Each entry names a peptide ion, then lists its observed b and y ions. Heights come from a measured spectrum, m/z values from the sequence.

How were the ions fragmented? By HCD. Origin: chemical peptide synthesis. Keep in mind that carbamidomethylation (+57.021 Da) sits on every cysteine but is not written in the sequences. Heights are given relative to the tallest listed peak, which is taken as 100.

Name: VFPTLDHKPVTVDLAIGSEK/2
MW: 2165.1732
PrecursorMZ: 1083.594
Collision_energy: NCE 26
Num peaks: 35
247.1441 6 b2
276.1554 2 y2
363.1874 5 y3
420.2089 27 y4
533.2930 15 y5
558.3286 3 b5
604.3301 12 y6
673.3555 8 b6
717.4141 20 y7
747.4197 20 y14++
804.9332 3 y15++
810.4145 14 b7
817.4510 8 b15++
832.4411 8 y8
861.4753 6 y16++
873.9931 4 b16++
938.5094 53 b8
946.0198 3 b18++
960.5255 100 y18++
1010.5411 6 b19++
1032.5571 5 y10
1034.0597 10 y19++
1131.6256 3 y11
1134.6306 4 b10
1228.6783 84 y12
1334.7467 4 b12
1356.7733 13 y13
1449.7737 10 b13
1493.8323 19 y14
1562.8577 4 b14
1608.8591 9 y15
1633.8948 5 b15
1721.9432 2 y16
1746.9789 8 b16
1822.9908 2 y17

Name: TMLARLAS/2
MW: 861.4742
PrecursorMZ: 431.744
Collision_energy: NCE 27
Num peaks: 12
106.0499 4 y1
233.0954 20 b2
315.7003 2 y6++
346.1795 2 b3
381.2206 2 y7++
446.2722 3 y4
517.3093 27 y5
573.3177 2 b5
630.3933 100 y6
686.4018 2 b6
757.4389 3 b7
761.4338 7 y7

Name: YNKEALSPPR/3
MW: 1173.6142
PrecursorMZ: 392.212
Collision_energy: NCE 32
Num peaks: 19
136.0744 91 immonium Y
175.1190 39 y1
185.1159 21 y3++
228.6319 4 y4++
268.1292 3 b4++
272.1717 48 y2
278.1135 8 b2
303.6477 1 b5++
369.2245 92 y3
406.2085 4 b3
449.2613 2 y8++
456.2565 100 y4
506.2827 1 y9++
535.2511 8 b4
569.3406 12 y5
606.2882 19 b5
640.3777 15 y6
719.3723 3 b6
769.4203 12 y7

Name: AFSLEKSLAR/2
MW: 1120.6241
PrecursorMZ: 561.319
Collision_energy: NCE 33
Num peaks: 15
175.1190 50 y1
219.1128 32 b2
246.1561 4 y2
306.1448 27 b3
352.2085 4 y6++
359.2401 11 y3
408.7505 9 y7++
446.2722 42 y4
452.2665 65 y8++
525.8007 36 y9++
574.3671 57 y5
676.3665 4 b6
703.4097 83 y6
816.4938 33 y7
903.5258 100 y8

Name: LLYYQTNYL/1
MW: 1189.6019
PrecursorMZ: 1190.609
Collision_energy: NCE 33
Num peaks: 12
227.1754 91 b2
295.1652 20 y2
390.2387 100 b3
409.2082 4 y3
510.2558 6 y4
553.3021 19 b4
638.3144 7 y5
681.3607 11 b5
782.4083 9 b6
801.3777 3 y6
896.4512 7 b7
1059.5145 8 b8

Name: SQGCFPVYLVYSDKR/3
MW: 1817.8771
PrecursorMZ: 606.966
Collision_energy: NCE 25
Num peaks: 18
216.0979 25 b2
273.1194 4 b3
303.2139 7 y2
505.2729 2 y4
522.2797 2 y8++
580.2184 1 b5
620.3402 25 y10++
668.3362 10 y5
693.8745 20 y11++
767.4046 7 y6
773.8898 8 y12++
776.3396 2 b7
802.4005 100 y13++
880.4887 4 y7
939.4029 3 b8
1043.5520 6 y8
1142.6205 1 y9
1239.6732 7 y10

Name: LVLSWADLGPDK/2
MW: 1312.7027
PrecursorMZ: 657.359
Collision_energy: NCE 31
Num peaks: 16
147.1128 5 y1
213.1598 100 b2
262.1397 1 y2
326.2438 13 b3
359.1925 19 y3
413.2758 10 b4
416.2140 43 y4
451.2243 6 y8++
529.2980 37 y5
551.2824 6 y10++
644.3250 25 y6
715.3621 60 y7
901.4414 83 y8
988.4734 93 y9
1101.5575 91 y10
1200.6259 6 y11

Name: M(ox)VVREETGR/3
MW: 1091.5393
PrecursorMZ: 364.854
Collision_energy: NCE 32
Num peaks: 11
167.0977 2 y3++
175.1190 70 y1
232.1404 22 y2
247.1111 1 b2
316.1653 5 b5++
333.1881 40 y3
374.1908 33 y6++
423.7250 100 y7++
462.2307 17 y4
473.2592 33 y8++
591.2733 28 y5